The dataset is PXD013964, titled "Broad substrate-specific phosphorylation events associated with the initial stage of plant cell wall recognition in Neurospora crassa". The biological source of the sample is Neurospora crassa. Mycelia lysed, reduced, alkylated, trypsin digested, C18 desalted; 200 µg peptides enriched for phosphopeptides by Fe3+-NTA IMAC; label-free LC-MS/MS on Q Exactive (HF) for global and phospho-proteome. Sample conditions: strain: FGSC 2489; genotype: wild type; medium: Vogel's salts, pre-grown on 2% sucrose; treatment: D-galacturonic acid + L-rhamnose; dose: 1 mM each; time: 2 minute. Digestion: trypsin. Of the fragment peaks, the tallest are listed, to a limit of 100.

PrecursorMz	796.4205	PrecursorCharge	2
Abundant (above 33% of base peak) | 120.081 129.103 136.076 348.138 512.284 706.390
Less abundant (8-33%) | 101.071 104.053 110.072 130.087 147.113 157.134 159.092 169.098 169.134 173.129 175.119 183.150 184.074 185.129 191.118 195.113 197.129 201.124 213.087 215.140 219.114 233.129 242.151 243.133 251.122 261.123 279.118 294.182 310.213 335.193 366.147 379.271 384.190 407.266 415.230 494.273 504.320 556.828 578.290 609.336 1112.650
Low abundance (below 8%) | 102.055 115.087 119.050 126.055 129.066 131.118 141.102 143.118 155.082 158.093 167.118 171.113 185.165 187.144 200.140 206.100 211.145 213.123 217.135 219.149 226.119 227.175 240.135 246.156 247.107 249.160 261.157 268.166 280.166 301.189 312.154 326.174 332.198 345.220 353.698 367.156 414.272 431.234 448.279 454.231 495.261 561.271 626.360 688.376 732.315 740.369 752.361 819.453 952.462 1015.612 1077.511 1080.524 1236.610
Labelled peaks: 175.119 = y1, 246.156 = y2, 345.220 = y3, 752.361 = y6, 952.462 = y8, 1080.524 = y9, 1236.610 = y11, 243.133 = b2, 158.093 = y1-NH3, 215.140 = a2, 101.071 = imm Q, 102.055 = imm E, 136.076 = imm Y
Candidates, best first:
1. LEIGVQSLYEDVAR, probability 0.90
Monoisotopic mass: 1590.8253 Da | Matched intensity: 12% | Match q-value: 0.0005 | From protein: Elongator complex protein 3 (elp3, Q1K825) | Location: 258-271 | Organism: Neurospora crassa | Order taken from the database: L1-E2, G4-V5, S7-L8, Y9-D11